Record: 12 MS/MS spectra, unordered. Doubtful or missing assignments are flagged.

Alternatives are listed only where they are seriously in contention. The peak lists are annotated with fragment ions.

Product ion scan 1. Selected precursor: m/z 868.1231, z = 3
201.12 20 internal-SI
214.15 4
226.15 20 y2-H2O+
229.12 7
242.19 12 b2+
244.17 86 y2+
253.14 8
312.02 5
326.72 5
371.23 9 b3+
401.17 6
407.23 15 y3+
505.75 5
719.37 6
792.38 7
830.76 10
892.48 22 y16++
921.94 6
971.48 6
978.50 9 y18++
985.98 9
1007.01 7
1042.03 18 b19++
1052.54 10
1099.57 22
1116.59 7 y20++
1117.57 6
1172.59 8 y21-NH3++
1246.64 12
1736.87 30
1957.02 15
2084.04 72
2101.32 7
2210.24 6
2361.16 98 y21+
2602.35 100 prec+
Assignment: LKEEFGDHSIRDVDVLSAALYPK (prob. 90%)
Mods: none; Mass error: +1.4 ppm; Matched intensity: 61%; Neutral mass: 2601.347 Da; Order not fixed by the main ion series: L1-K2, E4-F5, G6-D7, H8-A19, P22-K23

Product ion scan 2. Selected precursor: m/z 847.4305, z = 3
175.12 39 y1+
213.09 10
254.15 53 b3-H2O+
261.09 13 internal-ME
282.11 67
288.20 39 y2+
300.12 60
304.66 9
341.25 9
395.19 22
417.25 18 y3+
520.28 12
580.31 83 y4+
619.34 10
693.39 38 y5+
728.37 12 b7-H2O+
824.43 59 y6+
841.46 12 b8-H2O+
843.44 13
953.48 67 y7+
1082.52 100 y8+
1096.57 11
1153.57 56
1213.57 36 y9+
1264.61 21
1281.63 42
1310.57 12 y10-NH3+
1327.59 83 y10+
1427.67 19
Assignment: ATVMIETLLAAVNMEEMLYEIR (prob. 90%)
Mods: none; Mass error: -1.5 ppm; Matched intensity: 65%; Neutral mass: 2539.270 Da; Order not fixed by the main ion series: A1-V12

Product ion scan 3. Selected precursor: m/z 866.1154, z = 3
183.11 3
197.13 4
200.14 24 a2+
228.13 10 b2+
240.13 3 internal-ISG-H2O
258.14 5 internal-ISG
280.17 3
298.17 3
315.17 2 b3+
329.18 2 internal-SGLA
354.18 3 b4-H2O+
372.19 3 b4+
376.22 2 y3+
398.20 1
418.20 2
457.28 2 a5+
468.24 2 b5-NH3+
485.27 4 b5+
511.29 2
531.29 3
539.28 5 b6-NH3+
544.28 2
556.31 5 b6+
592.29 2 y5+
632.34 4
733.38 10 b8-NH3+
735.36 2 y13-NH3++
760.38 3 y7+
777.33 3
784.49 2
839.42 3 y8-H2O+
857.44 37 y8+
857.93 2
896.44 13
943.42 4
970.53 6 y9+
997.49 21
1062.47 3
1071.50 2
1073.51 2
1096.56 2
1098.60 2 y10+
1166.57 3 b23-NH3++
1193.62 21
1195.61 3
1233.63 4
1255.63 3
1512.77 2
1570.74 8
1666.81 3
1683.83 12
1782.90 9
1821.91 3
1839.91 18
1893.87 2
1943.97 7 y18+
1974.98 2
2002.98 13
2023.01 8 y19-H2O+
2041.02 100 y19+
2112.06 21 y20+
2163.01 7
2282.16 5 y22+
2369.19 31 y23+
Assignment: NISGLAPPASTTSWDKLPPATDQTK (prob. 99%)
Mods: none; Mass error: +2.4 ppm; Matched intensity: 62%; Neutral mass: 2595.324 Da; Order not fixed by the main ion series: N1-I2, P8-D15, P19-A20, T21-D22, Q23-K25

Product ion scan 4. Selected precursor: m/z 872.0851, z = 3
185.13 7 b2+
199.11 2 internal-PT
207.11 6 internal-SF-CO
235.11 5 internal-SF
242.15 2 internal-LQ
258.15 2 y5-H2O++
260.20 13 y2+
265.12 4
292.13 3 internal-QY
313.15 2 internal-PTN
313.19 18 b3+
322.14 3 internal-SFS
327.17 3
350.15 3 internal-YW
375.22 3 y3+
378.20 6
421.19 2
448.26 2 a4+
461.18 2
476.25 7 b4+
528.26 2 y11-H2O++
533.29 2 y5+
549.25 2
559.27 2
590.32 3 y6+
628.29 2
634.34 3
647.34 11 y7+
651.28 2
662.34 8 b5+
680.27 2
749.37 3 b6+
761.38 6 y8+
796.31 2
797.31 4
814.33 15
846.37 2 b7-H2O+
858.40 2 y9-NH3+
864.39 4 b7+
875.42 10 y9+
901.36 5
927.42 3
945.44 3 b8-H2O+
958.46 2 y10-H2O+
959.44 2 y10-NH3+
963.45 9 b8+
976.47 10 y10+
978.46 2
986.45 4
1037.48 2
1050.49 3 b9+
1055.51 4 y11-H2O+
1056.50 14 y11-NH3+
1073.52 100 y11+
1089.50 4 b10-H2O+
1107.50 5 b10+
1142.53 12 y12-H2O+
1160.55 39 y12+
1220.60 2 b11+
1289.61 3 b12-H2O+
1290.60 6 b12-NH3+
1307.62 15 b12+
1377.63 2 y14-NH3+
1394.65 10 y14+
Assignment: ALQYWSDVSGLSFSPTNNGGSADIK (prob. 99%)
Mods: none; Mass error: -0.5 ppm; Matched intensity: 85%; Neutral mass: 2613.233 Da; Order not fixed by the main ion series: A1-L2, S21-A22, I24-K25

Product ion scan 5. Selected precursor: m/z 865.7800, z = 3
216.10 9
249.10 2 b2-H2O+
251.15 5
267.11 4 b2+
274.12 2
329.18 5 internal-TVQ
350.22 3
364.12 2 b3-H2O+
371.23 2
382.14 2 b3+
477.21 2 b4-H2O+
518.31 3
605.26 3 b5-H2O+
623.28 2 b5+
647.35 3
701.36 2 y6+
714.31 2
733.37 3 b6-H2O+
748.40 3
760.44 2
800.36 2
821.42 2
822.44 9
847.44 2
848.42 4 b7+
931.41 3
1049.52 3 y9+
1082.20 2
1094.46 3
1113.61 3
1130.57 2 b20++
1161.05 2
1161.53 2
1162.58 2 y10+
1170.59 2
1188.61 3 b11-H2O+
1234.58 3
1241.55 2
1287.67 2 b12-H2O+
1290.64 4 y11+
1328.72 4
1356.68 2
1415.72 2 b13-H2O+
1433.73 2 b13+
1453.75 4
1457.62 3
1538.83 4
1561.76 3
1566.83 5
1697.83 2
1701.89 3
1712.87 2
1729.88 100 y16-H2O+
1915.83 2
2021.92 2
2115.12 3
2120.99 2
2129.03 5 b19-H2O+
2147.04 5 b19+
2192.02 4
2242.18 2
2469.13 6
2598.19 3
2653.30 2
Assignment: EHDLQKPGTVTVQINAYHDLFGI (prob. 90%)
Mods: none; Mass error: +2.0 ppm; Matched intensity: 56%; Neutral mass: 2594.318 Da; Order not fixed by the main ion series: E1-H2, L4-Q5, K6-P7, G8-V12, N15-Y17, H18-D19, F21-I23

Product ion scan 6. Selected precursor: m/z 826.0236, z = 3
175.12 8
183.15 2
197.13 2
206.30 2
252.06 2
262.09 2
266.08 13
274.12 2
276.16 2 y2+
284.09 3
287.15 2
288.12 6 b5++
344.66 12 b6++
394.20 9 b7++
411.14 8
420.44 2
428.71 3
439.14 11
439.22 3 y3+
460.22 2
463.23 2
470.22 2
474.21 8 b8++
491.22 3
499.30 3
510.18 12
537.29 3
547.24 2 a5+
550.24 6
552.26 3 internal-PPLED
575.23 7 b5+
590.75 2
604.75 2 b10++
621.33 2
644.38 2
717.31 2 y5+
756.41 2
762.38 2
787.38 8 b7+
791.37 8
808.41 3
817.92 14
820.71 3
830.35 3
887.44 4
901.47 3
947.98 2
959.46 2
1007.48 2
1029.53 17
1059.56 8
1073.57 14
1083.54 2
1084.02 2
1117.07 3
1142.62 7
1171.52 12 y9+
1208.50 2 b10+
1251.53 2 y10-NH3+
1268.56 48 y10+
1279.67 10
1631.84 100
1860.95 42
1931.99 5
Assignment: HGDQHLVC[Carbamidomethyl]TC[Carbamidomethyl]PPLEDYDYEK (prob. 90%)
Mods: carbamidomethylation on C8 and carbamidomethylation on C10; Mass error: +0.8 ppm; Matched intensity: 26%; Neutral mass: 2475.049 Da; Order not fixed by the main ion series: H1-H5, T9-C10, P12-D15, Y16-D17, E19-K20

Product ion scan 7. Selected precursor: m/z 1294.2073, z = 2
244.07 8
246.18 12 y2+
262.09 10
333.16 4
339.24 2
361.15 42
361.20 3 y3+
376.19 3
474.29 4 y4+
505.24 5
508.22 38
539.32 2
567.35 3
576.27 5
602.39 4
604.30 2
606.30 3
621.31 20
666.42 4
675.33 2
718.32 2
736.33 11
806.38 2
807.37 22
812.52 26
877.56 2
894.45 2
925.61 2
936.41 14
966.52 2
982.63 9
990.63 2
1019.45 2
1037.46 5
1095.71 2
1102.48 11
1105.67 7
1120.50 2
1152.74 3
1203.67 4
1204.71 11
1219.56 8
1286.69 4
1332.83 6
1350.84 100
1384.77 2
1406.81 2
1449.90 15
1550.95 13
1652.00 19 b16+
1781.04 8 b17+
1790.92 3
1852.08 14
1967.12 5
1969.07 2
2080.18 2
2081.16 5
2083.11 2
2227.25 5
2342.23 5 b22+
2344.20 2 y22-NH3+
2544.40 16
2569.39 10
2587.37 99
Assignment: ILAAILLLGNVQFVEGEGM[Oxidation]ELDVK (prob. 60%) / another sequence or form (prob. 40%)
Neutral mass: 2586.400 Da

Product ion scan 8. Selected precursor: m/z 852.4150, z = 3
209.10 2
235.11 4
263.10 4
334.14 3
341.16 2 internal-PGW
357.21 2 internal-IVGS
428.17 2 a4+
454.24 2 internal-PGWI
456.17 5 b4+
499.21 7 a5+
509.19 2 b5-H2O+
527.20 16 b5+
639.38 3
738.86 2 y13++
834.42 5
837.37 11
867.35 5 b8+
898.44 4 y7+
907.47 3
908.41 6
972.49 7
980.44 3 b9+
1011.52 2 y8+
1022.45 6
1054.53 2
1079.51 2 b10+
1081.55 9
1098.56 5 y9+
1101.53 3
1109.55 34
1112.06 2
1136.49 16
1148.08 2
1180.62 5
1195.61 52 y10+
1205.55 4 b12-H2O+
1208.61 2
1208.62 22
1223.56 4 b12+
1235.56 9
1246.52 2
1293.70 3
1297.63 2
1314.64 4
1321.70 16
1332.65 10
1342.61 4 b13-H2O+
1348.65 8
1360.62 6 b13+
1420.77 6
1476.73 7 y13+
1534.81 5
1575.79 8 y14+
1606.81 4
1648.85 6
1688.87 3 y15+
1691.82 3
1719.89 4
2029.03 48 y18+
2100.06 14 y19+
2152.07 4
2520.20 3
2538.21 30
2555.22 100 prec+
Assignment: C[Carbamidomethyl]GTHAPGWIVGSHPSLC[Carbamidomethyl]YSLVTR (prob. 90%)
Mods: carbamidomethylation on C1 and carbamidomethylation on C17; Mass error: +0.9 ppm; Matched intensity: 54%; Neutral mass: 2554.223 Da; Order not fixed by the main ion series: C1-H4, P6-W8, G11-S12, C17-R23

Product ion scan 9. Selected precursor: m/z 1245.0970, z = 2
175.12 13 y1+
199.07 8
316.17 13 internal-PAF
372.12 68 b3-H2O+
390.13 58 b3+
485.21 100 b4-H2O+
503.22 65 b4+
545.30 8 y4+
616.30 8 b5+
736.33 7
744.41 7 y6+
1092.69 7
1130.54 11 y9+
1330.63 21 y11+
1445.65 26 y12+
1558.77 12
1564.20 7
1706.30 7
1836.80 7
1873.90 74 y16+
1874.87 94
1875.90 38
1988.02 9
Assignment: [Acetyl]-MDTLLPAFIDAEEQEQAQEIR (prob. 90%)
Mods: acetylation on the N-terminus; Mass error: +0.1 ppm; Matched intensity: 71%; Neutral mass: 2488.179 Da; Order not fixed by the main ion series: M1-T3, P6-I9, A11-E12, E13-E15, Q16-A17, Q18-I20

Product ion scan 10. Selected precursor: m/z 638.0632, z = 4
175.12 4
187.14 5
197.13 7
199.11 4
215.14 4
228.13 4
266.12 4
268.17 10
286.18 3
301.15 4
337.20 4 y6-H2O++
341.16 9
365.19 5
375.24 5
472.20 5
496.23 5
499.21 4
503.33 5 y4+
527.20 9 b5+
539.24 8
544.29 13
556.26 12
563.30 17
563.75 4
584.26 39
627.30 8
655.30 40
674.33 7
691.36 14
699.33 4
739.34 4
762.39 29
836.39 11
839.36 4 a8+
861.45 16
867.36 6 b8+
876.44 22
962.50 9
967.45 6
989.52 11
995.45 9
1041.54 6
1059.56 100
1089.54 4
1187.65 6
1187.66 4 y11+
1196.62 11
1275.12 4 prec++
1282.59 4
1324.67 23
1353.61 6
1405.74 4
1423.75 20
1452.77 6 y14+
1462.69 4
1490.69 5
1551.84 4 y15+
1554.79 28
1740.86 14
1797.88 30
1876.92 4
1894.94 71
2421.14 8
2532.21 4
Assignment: C[Carbamidomethyl]GTHAPGWMVGAHPTVAQGMVTRK (prob. 90%)
Mods: carbamidomethylation on C1; Mass error: -0.5 ppm; Matched intensity: 6%; Neutral mass: 2548.224 Da; Order not fixed by the main ion series: C1-A5, P6-W8, G11-H13, P14-M20, V21-K24

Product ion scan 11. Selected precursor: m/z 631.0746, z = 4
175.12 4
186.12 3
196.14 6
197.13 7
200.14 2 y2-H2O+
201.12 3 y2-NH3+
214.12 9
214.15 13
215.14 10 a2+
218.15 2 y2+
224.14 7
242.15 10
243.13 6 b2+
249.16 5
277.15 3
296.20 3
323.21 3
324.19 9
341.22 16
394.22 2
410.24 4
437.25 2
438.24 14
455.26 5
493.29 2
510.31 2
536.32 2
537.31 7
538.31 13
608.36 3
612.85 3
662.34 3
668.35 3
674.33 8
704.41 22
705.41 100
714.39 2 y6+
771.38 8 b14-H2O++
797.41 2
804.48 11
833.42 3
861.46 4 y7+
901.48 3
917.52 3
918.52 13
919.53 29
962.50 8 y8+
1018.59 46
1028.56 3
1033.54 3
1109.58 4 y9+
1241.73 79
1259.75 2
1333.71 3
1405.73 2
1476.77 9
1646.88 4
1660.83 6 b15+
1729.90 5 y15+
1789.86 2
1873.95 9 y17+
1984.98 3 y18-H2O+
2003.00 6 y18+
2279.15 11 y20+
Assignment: LEYLEGSHEGIALFTFNRPEAK (prob. 90%)
Mods: none; Mass error: +1.7 ppm; Matched intensity: 15%; Neutral mass: 2520.269 Da; Order not fixed by the main ion series: L1-E2, Y3-L4, G6-S7, H8-L13, N17-E20, A21-K22

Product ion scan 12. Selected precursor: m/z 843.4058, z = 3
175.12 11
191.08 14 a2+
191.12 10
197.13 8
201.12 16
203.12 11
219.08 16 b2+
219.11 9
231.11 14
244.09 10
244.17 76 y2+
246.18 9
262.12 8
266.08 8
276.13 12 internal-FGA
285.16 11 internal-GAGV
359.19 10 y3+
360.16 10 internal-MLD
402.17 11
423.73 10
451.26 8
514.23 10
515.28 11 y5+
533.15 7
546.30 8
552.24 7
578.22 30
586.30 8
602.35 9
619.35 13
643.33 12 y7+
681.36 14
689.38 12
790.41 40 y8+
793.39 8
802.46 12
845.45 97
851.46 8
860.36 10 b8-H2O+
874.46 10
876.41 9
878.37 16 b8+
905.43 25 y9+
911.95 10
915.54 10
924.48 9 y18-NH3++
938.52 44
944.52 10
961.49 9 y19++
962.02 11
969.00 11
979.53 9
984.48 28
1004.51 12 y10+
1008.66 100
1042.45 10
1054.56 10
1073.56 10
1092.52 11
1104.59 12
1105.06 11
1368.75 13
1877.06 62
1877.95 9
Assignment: SMLDC[Carbamidomethyl]GTLPSLFTTVDFGAGVDPK (prob. 90%)
Mods: carbamidomethylation on C5; Mass error: -0.7 ppm; Matched intensity: 27%; Neutral mass: 2527.196 Da; Order not fixed by the main ion series: S1-M2, L3-C5, G6-L8, P9-T14, G18-A19, G20-V21, P23-K24

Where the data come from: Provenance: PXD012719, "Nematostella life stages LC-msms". The biological source of the sample is Nematostella vectensis. Protease: trypsin. For these measurements the instrument was Q Exactive. Fragments with a clear isotope pattern were recalculated as singly charged ions.